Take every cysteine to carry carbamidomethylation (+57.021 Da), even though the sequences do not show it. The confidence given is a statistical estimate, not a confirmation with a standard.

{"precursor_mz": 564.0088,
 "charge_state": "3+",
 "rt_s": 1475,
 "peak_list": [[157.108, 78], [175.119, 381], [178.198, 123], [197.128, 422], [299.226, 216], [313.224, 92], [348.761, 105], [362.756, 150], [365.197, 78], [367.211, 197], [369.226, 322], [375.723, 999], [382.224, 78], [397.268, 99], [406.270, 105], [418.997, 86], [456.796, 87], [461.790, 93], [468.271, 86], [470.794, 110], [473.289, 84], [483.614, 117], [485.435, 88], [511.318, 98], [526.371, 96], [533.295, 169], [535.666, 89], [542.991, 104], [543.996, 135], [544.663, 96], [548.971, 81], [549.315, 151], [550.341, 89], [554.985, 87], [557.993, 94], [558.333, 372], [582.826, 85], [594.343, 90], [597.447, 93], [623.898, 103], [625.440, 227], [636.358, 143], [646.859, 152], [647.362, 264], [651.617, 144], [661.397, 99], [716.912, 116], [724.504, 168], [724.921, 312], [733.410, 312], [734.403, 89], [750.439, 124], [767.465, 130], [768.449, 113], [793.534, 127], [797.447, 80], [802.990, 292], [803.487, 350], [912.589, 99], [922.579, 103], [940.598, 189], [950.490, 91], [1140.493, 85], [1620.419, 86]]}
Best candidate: (me2)-GK(me2)K(me2)QVVSEPQRPPR
Assignment confidence: high
Alternatives: nothing close
Modifications: dimethylation on the N-terminus, dimethylation on K2 and dimethylation on K3
Molecular formula: C75H132N24O20
Cleavages seen: 10 of 13
From protein: Isoform 3 of Transmembrane protein 237 (Tmem237, Q3V0J1-3)
Position in protein: 2-15
Species: Mus musculus
Residues the ladder does not order: P9-R11
Matched peaks:
| m/z | ion |
|---|---|
| 157.11 | y1-H2O |
| 175.12 | y1 |
| 313.22 | b5^2+ |
| 362.76 | b6^2+ |
| 367.21 | y6-NH3^2+ |
| 369.23 | y3 |
| 375.72 | y6^2+ |
| 382.22 | int. PQR |
| 397.27 | b7-H2O^2+ |
| 406.27 | b7^2+ |
| 461.79 | b8-H2O^2+ |
| 470.79 | b8^2+ |
| 483.61 | y12^3+ |
| 526.37 | b4 |
| 533.30 | y9^2+ |
| 558.33 | prec-NH3^3+ |
| 582.83 | y10^2+ |
| 597.45 | a5 |
| 625.44 | b5 |
| 636.36 | y5-NH3 |
| 646.86 | y11^2+ |
| 661.40 | b11^2+ |
| 724.50 | b6 |
| 724.92 | y12^2+ |
| 733.41 | y6-NH3 |
| 750.44 | y6 |
| 793.53 | b7-H2O |
| 802.99 | y13^2+ |
| 803.49 | y13^2+ isotope |
| 922.58 | b8-H2O |

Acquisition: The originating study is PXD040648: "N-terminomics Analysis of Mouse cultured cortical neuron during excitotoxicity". The sample originates from Mus musculus. Sample conditions: strain: C57BL/6; material: primary cortical neurons (embryonic, 7 days in vitro); medium: neurobasal medium with B27; extract: N-terminal peptide enrichment (TAILS); fraction: fraction 2. Digestion: trypsin. Acquired on LTQ Orbitrap with HCD.